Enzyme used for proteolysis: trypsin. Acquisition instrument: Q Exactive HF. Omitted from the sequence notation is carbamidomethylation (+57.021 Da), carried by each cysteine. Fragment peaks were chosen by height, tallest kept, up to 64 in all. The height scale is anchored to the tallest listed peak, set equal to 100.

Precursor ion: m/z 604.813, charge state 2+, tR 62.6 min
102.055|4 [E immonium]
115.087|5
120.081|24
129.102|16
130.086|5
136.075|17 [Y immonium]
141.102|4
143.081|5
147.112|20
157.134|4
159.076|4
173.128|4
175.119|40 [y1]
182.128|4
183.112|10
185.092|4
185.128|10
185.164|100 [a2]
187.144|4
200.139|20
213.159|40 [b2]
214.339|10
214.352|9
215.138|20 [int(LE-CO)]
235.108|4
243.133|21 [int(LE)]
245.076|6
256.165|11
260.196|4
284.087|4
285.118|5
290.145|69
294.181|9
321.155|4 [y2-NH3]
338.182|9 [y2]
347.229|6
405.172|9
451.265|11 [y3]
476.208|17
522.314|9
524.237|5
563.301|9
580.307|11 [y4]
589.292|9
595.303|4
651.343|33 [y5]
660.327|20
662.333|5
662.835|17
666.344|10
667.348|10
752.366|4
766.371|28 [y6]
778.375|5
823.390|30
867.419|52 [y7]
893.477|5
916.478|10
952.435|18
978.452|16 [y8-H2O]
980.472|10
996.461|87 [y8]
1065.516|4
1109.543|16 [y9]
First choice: VLETDAELYR 99%
Elemental formula: C53H85N13O19; Matched intensity: 51%; Residues whose order the peaks leave open: none